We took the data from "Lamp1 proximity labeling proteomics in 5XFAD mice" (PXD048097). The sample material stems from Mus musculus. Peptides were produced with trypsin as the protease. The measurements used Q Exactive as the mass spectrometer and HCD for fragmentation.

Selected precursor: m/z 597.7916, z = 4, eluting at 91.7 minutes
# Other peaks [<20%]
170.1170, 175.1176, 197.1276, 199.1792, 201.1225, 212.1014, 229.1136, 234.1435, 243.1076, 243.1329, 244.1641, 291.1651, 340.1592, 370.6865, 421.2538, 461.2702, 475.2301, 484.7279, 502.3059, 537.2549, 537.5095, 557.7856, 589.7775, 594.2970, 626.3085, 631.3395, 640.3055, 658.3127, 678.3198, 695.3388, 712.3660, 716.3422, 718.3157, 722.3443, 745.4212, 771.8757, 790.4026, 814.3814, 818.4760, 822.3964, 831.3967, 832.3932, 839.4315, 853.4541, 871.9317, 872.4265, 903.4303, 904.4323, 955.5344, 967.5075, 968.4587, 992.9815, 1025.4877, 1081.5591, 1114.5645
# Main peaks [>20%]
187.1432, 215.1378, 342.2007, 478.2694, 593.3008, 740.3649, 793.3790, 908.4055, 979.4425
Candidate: EIPGGQYTNLHFQAHSM(+15.99)GLGSK, very high
Modified residues: oxidation on M17 | Bonds covered: 11 of 21 | Residues the ladder does not order: E1-I2, P3-Y7, N9-L10, F12-Q13, S16-M17, G18-L19, S21-K22
Peaks accounted for: 234.1435 -> y(2)+ | 291.1651 -> y(3)+ | 461.2702 -> y(5)+ | 695.3388 -> y(7)+ | 832.3932 -> y(8)+ | 903.4303 -> y(9)+ | 589.7775 -> y(11)++ | 658.3127 -> y(12)++ | 771.8757 -> y(14)++ | 822.3964 -> y(15)++ | 537.2549 -> y(20)++++ | 243.1329 -> b(2)+ | 631.3395 -> y(7)-CH4SO+ | 814.3814 -> y(8)-H2O+ | 839.4315 -> y(9)-CH4SO+ | 1114.5645 -> y(11)-CH4SO+ | 557.7856 -> y(11)-CH4SO++ | 626.3085 -> y(12)-CH4SO++ | 790.4026 -> y(15)-CH4SO++ | 215.1378 -> a(2)+ | 212.1014 -> internal PGG | 243.1076 -> internal GGQ | 340.1592 -> internal PGGQ | 537.5095 -> y(20)++++ iso1